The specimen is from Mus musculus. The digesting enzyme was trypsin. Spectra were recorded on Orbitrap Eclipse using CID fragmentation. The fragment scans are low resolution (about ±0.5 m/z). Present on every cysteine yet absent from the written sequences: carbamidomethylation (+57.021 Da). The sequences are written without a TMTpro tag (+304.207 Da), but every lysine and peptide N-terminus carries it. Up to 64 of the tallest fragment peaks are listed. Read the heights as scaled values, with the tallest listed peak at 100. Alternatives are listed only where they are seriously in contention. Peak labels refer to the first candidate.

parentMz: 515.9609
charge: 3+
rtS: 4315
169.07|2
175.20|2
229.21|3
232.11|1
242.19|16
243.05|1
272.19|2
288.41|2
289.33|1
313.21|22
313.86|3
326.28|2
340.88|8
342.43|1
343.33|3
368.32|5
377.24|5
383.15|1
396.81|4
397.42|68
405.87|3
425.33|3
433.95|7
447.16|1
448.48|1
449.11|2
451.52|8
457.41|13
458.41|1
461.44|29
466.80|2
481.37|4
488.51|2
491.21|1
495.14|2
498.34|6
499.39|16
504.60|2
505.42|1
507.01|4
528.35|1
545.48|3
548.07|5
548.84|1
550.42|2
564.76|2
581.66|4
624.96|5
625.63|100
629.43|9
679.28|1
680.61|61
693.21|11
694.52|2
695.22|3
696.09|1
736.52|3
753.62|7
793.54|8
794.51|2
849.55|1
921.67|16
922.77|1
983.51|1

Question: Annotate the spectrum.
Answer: y(4) at 457.41 | y(6) +PA at 625.63 | y(6) 2+ at 313.21 | y(7) +Q at 753.62 | y(7) 2+ at 377.24 | y(8) 2+ +L at 433.95 | b(2) +EF at 581.66 | b(3) +V at 680.61 | b(4) +L at 793.54 | b(4) 2+ at 397.42 | b(5) +Q at 921.67 | b(5) 2+ at 461.44 | b(7) 2+ +PA at 545.48 | y(3)-NH3 at 343.33 | y(7)-NH3 at 736.52 | y(4) 13C at 458.41 | b(4) 13C at 794.51 | b(5) 13C at 922.77

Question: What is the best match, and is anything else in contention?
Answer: EFVLQPAPQGR 0.99